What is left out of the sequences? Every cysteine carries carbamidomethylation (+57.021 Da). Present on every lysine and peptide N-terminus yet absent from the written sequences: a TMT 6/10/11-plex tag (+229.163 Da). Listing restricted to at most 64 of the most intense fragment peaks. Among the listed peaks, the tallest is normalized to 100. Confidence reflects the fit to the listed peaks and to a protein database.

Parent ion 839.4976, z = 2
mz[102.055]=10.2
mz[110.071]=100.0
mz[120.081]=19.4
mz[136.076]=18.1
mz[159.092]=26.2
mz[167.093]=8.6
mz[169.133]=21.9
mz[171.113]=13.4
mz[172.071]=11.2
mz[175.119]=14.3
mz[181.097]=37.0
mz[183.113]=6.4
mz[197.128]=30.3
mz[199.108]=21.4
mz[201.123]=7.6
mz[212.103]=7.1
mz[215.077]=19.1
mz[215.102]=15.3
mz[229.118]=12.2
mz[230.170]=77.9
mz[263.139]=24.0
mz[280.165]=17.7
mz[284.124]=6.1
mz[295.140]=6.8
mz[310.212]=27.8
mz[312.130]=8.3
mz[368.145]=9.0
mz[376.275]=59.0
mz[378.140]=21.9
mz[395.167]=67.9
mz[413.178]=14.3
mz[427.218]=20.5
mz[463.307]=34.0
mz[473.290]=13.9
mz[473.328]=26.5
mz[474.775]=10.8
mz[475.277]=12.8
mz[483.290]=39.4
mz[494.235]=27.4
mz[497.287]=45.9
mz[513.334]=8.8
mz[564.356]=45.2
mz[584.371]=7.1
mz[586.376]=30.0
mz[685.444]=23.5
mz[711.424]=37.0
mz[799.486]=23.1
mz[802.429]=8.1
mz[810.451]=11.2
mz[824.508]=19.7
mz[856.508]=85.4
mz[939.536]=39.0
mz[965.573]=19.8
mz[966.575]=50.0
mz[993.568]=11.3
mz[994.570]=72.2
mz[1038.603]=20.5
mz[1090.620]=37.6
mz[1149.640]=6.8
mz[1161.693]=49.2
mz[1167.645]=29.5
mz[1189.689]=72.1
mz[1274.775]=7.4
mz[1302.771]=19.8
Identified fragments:
263.14,y2 +PF
473.29,b3 +GSV
586.38,b4 +L
685.44,b5 +V
799.49,b6 +N
856.51,b7 +G
993.57,b8 +H
497.29,b8²⁺
1090.62,b9 +P
1189.69,b10 +V
1302.77,b11 +L
965.57,a8
1161.69,a10
1274.78,a11
310.21,internal PVL
110.07,Imm-H
120.08,Imm-F
230.17,cleaved tag
Match: GSVLVNGHPVLLPF (99%)
PTMs: only the fixed ones
Molecular formula: C77[13C]4H129N18[15N]O19
Calculated monoisotopic mass: 1676.9817 Da
Precursor mass error: -0.6 ppm

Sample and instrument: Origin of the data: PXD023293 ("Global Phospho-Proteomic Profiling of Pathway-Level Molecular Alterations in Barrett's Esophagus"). Organism: Homo sapiens. Experimental condition: material: esophageal biopsy; multiplexed: Barrett's esophagus, paired adjacent normal and non-Barrett's control biopsies. Cleaved with trypsin. The instrument used was Q Exactive HF-X. Multiply charged fragments may be listed at their singly charged m/z, since the data were charge-deconvoluted.